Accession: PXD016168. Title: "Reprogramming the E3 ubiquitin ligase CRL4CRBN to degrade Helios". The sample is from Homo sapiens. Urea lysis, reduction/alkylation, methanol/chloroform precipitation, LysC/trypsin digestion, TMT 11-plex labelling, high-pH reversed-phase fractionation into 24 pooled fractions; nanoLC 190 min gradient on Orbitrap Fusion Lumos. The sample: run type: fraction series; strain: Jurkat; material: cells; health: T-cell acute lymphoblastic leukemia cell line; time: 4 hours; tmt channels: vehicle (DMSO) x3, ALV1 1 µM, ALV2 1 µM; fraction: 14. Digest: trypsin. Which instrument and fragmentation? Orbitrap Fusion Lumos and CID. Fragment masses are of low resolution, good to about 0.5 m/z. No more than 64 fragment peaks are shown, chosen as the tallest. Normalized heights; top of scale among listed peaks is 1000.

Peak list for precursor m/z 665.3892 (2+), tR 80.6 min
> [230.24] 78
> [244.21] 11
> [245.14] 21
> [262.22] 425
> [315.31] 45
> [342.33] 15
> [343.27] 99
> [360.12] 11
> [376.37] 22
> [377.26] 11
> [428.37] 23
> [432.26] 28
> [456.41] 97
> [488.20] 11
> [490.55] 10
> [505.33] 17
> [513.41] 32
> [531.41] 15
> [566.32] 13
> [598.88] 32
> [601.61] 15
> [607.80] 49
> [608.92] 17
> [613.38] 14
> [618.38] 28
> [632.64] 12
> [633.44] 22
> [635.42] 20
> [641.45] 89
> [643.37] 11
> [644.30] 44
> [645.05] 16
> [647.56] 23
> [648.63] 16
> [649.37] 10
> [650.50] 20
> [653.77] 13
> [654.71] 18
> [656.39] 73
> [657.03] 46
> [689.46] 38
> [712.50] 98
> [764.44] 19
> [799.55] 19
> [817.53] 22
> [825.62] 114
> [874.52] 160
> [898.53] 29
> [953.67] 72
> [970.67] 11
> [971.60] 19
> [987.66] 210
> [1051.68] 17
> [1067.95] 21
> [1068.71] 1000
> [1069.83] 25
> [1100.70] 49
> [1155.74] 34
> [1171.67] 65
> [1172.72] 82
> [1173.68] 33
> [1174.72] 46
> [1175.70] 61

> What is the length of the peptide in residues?
Length: 10 residues.

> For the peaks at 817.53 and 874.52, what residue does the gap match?
The gap equals 56.99 and corresponds to glycine (G), which has a residue mass of 57.02.

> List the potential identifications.
(tmt)-LLGQALQDSR
Posterior probability: 0.99

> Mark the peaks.
m/z 245.14: y2-17
m/z 262.22: y2
m/z 315.31: a1
m/z 343.27: b1
m/z 428.37: a2
m/z 456.41: b2
m/z 505.33: y4
m/z 513.41: b3
m/z 618.38: y5
m/z 641.45: b4
m/z 656.39: parent-18(2+)
m/z 689.46: y6
m/z 712.50: b5
m/z 817.53: y7
m/z 825.62: b6
m/z 874.52: y8
m/z 953.67: b7
m/z 987.66: y9
m/z 1068.71: b8
m/z 1069.83: b8 isotope
m/z 1155.74: b9

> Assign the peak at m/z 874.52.
m/z: 874.52 | Ion: y8 | Description: the last 8 residues (GQALQDSR), charge 1+

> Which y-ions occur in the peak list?
y2, y4, y5, y6, y7, y8 and y9.

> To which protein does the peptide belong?
Thioredoxin reductase 1, cytoplasmic (TXNRD1, Q16881), residues 225 to 234.

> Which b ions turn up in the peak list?
b1, b2, b3, b4, b5, b6, b7, b8 and b9.